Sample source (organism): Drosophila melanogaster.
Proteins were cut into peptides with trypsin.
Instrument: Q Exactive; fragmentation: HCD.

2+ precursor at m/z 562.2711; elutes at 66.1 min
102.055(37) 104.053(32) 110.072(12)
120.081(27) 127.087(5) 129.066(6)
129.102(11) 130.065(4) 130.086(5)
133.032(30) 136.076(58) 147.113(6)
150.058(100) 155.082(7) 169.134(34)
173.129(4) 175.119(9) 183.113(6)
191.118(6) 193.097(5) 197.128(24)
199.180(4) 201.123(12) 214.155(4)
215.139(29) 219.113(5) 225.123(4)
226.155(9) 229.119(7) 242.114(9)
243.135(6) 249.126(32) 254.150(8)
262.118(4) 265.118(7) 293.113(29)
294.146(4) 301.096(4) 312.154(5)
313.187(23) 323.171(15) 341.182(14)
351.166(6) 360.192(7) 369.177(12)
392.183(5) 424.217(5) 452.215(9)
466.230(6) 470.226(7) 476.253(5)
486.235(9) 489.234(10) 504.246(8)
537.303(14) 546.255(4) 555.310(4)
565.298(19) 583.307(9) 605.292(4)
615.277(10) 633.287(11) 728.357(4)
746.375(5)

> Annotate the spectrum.
| m/z | ion |
|---|---|
| 150.058 | y1 |
| 249.126 | y2 |
| 243.135 | b2 |
| 583.307 | b6 |
| 746.375 | b7 |
| 225.123 | b2-H2O |
| 312.154 | b3-H2O |
| 369.177 | b4-H2O |
| 466.230 | b5-H2O |
| 565.298 | b6-H2O |
| 728.357 | b7-H2O |
| 102.055 | a1 |
| 215.139 | a2 |
| 555.310 | a6 |
| 127.087 | int GP-CO |
| 155.082 | int GP |
| 169.134 | int PV-CO |
| 173.129 | int IS-CO |
| 183.113 | int IS-H2O |
| 197.128 | int PV |
| 201.123 | int IS |
| 229.119 | int EV |
| 242.114 | int SGP |
| 254.150 | int GPV |
| 265.118 | int YE-CO |
| 293.113 | int YE |
| 341.182 | int SGPV |
| 360.192 | int PVY |
| 392.183 | int VYE |
| 489.234 | int PVYE |
| 104.053 | Imm-M |
| 136.076 | Imm-Y |

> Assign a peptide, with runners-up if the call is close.
EISGPVYEVM
Confidence: 99%

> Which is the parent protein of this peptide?
FACT complex subunit Ssrp1 (Ssrp, Q05344), residues 305 to 314.

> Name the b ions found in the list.
b2, b6 and b7.

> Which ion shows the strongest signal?
The m/z 150.058 peak is y1, meaning the last residue (M), charge 1+.